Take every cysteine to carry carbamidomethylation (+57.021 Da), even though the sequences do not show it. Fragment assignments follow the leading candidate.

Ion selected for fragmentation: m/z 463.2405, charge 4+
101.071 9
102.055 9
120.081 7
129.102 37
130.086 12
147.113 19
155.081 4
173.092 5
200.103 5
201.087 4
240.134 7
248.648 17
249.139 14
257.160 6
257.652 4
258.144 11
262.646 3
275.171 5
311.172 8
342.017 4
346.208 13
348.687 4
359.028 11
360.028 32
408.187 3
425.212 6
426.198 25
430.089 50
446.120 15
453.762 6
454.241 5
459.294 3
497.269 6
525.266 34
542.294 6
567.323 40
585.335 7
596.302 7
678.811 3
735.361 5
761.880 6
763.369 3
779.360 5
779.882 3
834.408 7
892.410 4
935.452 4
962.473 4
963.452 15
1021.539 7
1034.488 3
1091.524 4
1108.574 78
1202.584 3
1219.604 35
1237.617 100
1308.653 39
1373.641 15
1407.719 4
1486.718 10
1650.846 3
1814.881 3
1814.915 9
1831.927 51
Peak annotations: 147.113 [y1 +K], 275.171 [y2 +Q], 346.208 [y3 +A], 459.294 [y4 +L], 453.762 [y8²⁺], 1021.539 [y9 +D], 1108.574 [y10 +S], 1237.617 [y11 +E], 1308.653 [y12 +A], 1407.719 [y13 +V], 761.880 [y14²⁺ +D], 1650.846 [y15 +K], 200.103 [b2 +QA], 542.294 [b5 +KDV], 129.102 [y1-H2O], 130.086 [y1-NH3], 257.160 [y2-H2O], 258.144 [y2-NH3], 1219.604 [y11-H2O], 311.172 [b3-NH3], 425.212 [b4-H2O], 426.198 [b4-NH3], 525.266 [b5-NH3], 262.646 [b5-H2O²⁺], 596.302 [b6-NH3], 1373.641 [b13-H2O], 1486.718 [b14-H2O], 779.882 [b15-NH3²⁺], 101.071 [a1], 173.092 [AE-CO internal], 201.087 [AE internal], 102.055 [imm. E], 120.081 [imm. F]
Top hit: QAKDVAESDRGFSLAQK (prob. 99%)
Modified residues: none | Elemental formula: C78H128N24O28 | Calculated mass: 1848.9330 Da | Mass error: -0.1 ppm | Intensity explained: 61% | Backbone bonds with an ion: 12 of 16 | Protein match: Aconitate hydratase B (acnB, P36683) | Observed mass: 1848.933 Da

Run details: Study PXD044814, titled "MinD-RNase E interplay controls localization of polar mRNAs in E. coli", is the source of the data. The specimen is from Escherichia coli. Sample details: strain: chi1488 (minicell-producing); material: minicells (cell poles); extract: anti-GFP pull-down of MS2-GFP-bound RNA, on-bead tryptic digest. The digest was prepared with trypsin. The instrument in this experiment was Q Exactive Plus. The software merged each recognised isotope cluster into one peak at charge 1.